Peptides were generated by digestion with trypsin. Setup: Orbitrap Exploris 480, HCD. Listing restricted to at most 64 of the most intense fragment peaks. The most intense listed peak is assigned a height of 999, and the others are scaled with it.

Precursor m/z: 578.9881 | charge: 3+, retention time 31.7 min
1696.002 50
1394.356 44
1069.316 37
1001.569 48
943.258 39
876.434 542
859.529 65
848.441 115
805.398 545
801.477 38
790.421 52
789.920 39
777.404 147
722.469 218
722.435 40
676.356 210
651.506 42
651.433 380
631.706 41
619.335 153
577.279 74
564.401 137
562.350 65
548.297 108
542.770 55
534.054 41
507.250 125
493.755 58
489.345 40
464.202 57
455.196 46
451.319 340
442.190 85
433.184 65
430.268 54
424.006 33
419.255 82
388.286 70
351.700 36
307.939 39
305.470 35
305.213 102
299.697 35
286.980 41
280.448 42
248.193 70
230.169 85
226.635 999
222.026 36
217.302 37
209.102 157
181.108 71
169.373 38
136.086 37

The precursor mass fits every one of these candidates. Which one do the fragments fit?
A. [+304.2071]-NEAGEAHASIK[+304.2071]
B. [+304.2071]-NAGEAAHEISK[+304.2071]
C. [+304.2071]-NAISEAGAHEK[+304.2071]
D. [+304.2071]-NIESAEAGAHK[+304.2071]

Option A. Matching b and y ions: 14 for A, 5 for B, 2 for C and 2 for D.

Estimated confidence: 99%
What each peak is: 181.108 [int. AH-CO]; 209.102 [int. AH]; 305.213 [tag ion]; 419.255 [b1]; 430.268 [y5²⁺]; 451.319 [y1]; 507.250 [b7²⁺]; 542.770 [b8²⁺]; 548.297 [b2]; 564.401 [y2]; 577.279 [b9-H2O²⁺]; 619.335 [b3]; 651.433 [y3]; 676.356 [b4]; 722.469 [y4]; 777.404 [a5]; 805.398 [b5]; 848.441 [a6]; 859.529 [y5]; 876.434 [b6]